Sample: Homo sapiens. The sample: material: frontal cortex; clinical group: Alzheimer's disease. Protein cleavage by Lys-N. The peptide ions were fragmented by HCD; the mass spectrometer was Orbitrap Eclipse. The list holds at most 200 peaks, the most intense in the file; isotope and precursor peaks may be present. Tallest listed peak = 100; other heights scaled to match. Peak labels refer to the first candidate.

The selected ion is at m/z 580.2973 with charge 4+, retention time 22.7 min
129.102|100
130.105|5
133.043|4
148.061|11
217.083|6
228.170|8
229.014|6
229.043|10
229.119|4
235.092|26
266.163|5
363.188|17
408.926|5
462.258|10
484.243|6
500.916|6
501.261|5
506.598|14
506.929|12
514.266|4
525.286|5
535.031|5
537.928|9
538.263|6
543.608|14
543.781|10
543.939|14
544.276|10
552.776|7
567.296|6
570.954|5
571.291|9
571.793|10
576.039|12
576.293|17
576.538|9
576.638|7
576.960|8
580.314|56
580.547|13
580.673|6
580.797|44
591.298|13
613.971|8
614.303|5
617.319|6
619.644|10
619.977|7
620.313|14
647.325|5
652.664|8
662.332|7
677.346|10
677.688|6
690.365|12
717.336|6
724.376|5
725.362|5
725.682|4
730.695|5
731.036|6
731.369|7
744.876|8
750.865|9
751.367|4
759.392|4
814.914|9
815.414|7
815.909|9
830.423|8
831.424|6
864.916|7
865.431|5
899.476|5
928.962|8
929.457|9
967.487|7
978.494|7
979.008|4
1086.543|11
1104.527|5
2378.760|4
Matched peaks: y(2) (235.092); y(3) (363.188); prec-NH3 4+ isotope (576.293); b(16) 3+ isotope (543.939); b(18) 3+ 2nd isotope (620.313); b(16) 3+ (543.608); y(5) (591.298); prec-NH3 4+ (576.039); y(6) (690.365); y(11) (1086.543); y(1) (148.061); y(11) 2+ (543.781); y(4) (462.258); b(16) 3+ 2nd isotope (544.276); y(20) 3+ (677.346); b(18) 3+ (619.644); b(16) 2+ 2nd isotope (815.909); b(16) 2+ (814.914); b(18) 2+ isotope (929.457); b(15) 2+ (750.865); internal VK (228.170); b(18) 2+ (928.962); b(8) (830.423); y(14) 2+ (744.876); b(19) 3+ (652.664); b(10) 2+ (552.776); b(19) 2+ (978.494); b(9) (967.487); b(16) 2+ isotope (815.414); y(21) 3+ 2nd isotope (731.369); b(17) 3+ (576.638); b(18) 3+ isotope (619.977); y(2)-H2O (217.083); b(8) isotope (831.424); b(7) (717.336); b(15) 3+ (500.916); y(21) 3+ isotope (731.036); b(9) 2+ (484.243); b(10) (1104.527); y(21) 3+ (730.695); b(21) 3+ (724.376); internal HK (266.163); b(15) 2+ isotope (751.367); imm(C(cam)) (133.043); internal VE (229.119)
Possible identities:
- KC(cam)GSLGNIHHKPGGGQVEVKSE, 0.99
Intensity explained: 49%
Cleavages seen: 14 of 21
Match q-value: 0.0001
Source protein: Microtubule-associated protein tau (MAPT, P10636)
Location: 638-659
Taxon: Homo sapiens
Neutral mass: 2317.160 Da